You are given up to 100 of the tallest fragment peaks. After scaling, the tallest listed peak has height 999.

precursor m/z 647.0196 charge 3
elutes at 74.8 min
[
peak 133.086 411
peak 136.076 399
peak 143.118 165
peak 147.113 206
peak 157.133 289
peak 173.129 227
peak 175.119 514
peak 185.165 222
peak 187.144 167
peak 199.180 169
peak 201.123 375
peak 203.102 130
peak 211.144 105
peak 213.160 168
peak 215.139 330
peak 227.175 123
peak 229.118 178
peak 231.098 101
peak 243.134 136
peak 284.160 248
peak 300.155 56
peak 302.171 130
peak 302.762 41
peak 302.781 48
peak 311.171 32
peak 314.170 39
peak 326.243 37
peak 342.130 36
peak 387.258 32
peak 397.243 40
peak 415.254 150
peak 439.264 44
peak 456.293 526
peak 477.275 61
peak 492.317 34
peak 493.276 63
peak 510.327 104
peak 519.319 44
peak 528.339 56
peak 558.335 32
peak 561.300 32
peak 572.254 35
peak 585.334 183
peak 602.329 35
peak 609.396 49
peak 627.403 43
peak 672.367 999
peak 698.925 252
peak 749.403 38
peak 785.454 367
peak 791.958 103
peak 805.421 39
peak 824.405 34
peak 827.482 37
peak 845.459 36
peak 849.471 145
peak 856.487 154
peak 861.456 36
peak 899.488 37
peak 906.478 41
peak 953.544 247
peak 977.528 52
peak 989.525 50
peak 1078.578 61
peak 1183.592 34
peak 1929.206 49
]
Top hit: TTVLLVEDDPAISEPLAR
Probability correct: 99%
Other contenders: n/a
Modified residues: none; Calculated monoisotopic mass: 1938.0310 Da; Backbone bonds with an ion: 13 of 17; Observed mass: 1938.037 Da; Stretches of unproven order: P15-A17
Annotation: 175.119 is y1, 456.293 is y4, 585.334 is y5, 672.367 is y6, 785.454 is y7, 856.487 is y8, 953.544 is y9, 477.275 is y9²⁺, 1183.592 is y11, 203.102 is b2, 302.171 is b3, 415.254 is b4, 528.339 is b5, 627.403 is b6, 439.264 is y4-NH3, 284.160 is b3-H2O, 397.243 is b4-H2O, 510.327 is b5-H2O, 609.396 is b6-H2O, 387.258 is a4, 173.129 is int. TV-CO, 185.165 is int. VL-CO, 199.180 is int. LL-CO, 201.123 is int. TV, 211.144 is int. PL, 213.160 is int. VL, 227.175 is int. LL, 229.118 is int. VE, 326.243 is int. VLL

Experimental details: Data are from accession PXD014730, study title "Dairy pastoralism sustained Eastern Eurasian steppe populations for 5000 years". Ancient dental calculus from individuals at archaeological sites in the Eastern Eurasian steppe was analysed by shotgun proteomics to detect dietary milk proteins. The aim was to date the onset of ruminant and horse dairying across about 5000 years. Conditions of this sample: organism: Homo sapiens (ancient); material: dental calculus; extract: demineralized, SP3 protein extraction. Cleavage enzyme: trypsin. The measurements were made on Q Exactive.